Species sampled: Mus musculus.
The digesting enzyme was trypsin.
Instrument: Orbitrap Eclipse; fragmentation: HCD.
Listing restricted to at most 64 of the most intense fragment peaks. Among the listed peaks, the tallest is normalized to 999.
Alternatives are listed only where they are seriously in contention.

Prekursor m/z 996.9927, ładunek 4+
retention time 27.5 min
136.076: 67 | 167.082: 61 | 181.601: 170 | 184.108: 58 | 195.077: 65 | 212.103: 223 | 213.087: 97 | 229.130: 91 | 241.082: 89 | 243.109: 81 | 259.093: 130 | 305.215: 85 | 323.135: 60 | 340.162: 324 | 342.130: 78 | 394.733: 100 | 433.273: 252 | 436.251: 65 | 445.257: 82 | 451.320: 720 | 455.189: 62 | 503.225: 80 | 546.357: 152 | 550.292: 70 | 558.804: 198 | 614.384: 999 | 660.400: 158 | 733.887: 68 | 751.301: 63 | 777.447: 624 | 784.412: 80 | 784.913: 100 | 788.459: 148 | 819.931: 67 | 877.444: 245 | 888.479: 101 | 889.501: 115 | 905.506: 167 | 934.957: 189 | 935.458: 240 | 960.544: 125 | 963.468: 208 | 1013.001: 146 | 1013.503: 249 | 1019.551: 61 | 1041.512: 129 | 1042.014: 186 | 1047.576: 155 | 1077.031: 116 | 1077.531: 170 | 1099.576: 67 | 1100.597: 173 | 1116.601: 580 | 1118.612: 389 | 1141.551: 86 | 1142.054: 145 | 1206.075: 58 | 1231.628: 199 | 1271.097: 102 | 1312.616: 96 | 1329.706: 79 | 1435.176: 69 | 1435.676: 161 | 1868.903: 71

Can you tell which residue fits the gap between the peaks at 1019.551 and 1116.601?
The residue matching the gap of 97.050 is proline (P), residue mass 97.053.

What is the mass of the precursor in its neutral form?
3983.942 Da, found by subtracting 1.00728 from the m/z and multiplying the difference by 4.

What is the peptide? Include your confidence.
[+304.2071]-QLNQTASAPNHTADN[+0.9840]GVGAEEETLDPNQYYK[+304.2071], 99%

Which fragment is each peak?
- y2, 614.384
- y1, 451.320
- y3, 777.447
- y6, 1116.601
- b8, 1118.612
- PNQ internal, 340.162
- b1, 433.273
- b17++ iso1, 1013.503
- b14++, 877.444
- b15++ iso1, 935.458
- PN internal, 212.103
- b16++, 963.468
- y7, 1231.628
- y6++, 558.804
- b15++, 934.957
- b18++ iso1, 1042.014
- b8-H2O, 1100.597
- b19++ iso1, 1077.531
- y4, 905.506
- b25++ iso1, 1435.676
- b3, 660.400
- b7, 1047.576
- b2, 546.357
- b4, 788.459
- b17++, 1013.001
- b20++ iso1, 1142.054
- EE internal, 259.093
- b18++, 1041.512
- b6, 960.544
- b19++, 1077.031
- b5, 889.501
- y4-NH3, 888.479
- b12++ iso1, 784.913
- DP internal, 213.087
- b23-NH3++, 1312.616
- EE-H2O internal, 241.082
- b20++, 1141.551
- whole tag, 305.215
- NQ internal, 243.109
- PNQY internal, 503.225
- b12++, 784.412
- b10, 1329.706
- b15, 1868.903
- y6-NH3++, 550.292
- b25++, 1435.176
- b11++, 733.887
- Y immonium, 136.076
- b13++, 819.931
- y6-NH3, 1099.576
- QYY internal, 455.189
- y5, 1019.551
- b21++, 1206.075
- PN-CO internal, 184.108

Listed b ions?
b1, b2, b3, b4, b5, b6, b7, b8, b10, b11, b12, b13, b14, b15, b16, b17, b18, b19, b20, b21 and b25.